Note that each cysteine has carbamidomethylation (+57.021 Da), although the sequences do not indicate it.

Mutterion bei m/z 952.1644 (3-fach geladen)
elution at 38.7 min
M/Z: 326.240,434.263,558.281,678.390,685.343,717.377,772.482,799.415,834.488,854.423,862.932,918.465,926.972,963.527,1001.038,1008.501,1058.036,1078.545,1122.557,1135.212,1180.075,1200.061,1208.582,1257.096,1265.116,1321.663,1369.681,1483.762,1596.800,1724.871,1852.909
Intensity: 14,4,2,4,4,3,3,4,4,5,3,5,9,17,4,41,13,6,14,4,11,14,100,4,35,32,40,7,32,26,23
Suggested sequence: LVLLGDEVYQQNIYQDERPFISSK [confident]
PTMs: none; Molecular formula: C129H200N32O41; Matched intensity: 94%; Cleavages seen: 16 of 23; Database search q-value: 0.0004; Precursor neutral mass: 2853.471 Da; Order not fixed by the main ion series: L1-V2, N12-I13, Y14-Q15, P19-F20, I21-K24
Annotation: 434.263 -> y4; 678.390 -> y6; 834.488 -> y7; 963.527 -> y8; 1078.545 -> y9; 1369.681 -> y11; 685.343 -> y11 2+; 1596.800 -> y13; 1724.871 -> y14; 862.932 -> y14 2+; 1852.909 -> y15; 926.972 -> y15 2+; 1008.501 -> y16 2+; 1058.036 -> y17 2+; 1122.557 -> y18 2+; 1180.075 -> y19 2+; 1208.582 -> y20 2+; 1265.116 -> y21 2+; 1321.663 -> y22 2+; 326.240 -> b3; 854.423 -> y14-NH3 2+; 918.465 -> y15-NH3 2+; 1200.061 -> y20-NH3 2+

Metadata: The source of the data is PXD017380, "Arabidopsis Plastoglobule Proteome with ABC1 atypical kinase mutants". The specimen is from Arabidopsis thaliana. Sample conditions: strain: Col-0; time: 2.5 weeks growth; medium: soil, 16 hour photoperiod. The sample was digested using trypsin. The instrument in this experiment was Q Exactive.